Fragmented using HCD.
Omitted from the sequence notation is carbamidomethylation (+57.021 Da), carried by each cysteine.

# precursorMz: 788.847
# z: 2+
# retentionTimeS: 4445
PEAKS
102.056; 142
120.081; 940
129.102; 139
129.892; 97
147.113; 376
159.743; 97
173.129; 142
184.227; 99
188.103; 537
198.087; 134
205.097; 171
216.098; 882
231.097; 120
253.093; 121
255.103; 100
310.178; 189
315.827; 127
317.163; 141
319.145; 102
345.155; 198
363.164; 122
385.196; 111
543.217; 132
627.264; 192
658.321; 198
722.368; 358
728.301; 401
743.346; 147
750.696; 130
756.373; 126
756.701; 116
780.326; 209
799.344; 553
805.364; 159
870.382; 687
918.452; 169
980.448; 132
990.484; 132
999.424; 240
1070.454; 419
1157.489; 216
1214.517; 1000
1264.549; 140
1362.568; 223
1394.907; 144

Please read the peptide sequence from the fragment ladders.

The precursor is at m/z 788.847, its charge is 2+, and its neutral mass is 1575.679 Da.

From the C-terminus, the y series, with water plus one proton (19.018) as its origin:
y1 147.113: +128.095 = K
y2 310.178: +163.065 = Y
y 627.264: +317.086 = a gap, left open
y 728.301: +101.037 = T
y 799.344: +71.043 = A
y 870.382: +71.038 = A
y 999.424: +129.042 = E
y 1070.454: +71.030 = A
y 1157.489: +87.035 = S
y 1214.517: +57.028 = G
Final y -> MH+: 362.17 = a gap, left open

b series, N-terminal end first, starting from the mass of a proton (1.007):
b2 216.098: +215.091 = a gap consistent with N + T, or Q + S
b3 363.164: +147.066 = F

These steps get as far as [215.091 Da]FGSAEAAT[317.086 Da]YK, leaving the gaps open.

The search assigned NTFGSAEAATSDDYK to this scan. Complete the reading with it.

215.091: NT, 215.091 by calculation
317.086: SDD, 317.086 by calculation
The whole peptide comes to 1575.669 Da, against 1575.679 measured.

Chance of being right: 99%
Ion assignments: 1214.517 is y(12), 120.081 is imm(F), 216.098 is b(2), 870.382 is y(8), 799.344 is y(7), 188.103 is a(2), 1070.454 is y(10), 728.301 is y(6), 147.113 is y(1), 999.424 is y(9), 1157.489 is y(11), 780.326 is precursor-NH3++, 345.155 is b(3)-H2O, 627.264 is y(5), 310.178 is y(2), 205.097 is internal FG, 102.056 is imm(E), 129.102 is y(1)-H2O, 198.087 is b(2)-H2O, 363.164 is b(3)